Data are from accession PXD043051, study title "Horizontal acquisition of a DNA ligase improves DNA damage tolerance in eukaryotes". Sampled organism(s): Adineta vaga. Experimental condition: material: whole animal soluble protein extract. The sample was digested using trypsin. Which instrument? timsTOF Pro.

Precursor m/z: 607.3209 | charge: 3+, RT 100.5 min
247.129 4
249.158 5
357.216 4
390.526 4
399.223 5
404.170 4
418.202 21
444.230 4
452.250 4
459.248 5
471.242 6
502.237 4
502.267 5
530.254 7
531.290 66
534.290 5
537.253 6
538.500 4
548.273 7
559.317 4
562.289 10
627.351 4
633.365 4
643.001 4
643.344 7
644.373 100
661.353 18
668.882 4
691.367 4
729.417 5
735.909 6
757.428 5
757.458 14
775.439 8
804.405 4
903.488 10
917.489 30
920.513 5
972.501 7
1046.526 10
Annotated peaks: 418.202 = y3 | 459.248 = y7²⁺ | 471.242 = internal DILE | 531.290 = y4 | 548.273 = b5 | 627.351 = y5-NH3 | 633.365 = a6 | 643.344 = b6-H2O | 644.373 = y5 | 661.353 = b6 | 757.458 = y6 | 903.488 = b8 | 917.489 = y7 | 1046.526 = y8
What it could be:
- VGLYDILEC[Carbamidomethyl]LLINER, probable
Elemental formula: C81H134N20O25S
Monoisotopic mass: 1818.9550 Da
Backbone bonds with an ion: 8 of 14
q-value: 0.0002
Order not shown by the fragments: V1-D5, N13-R15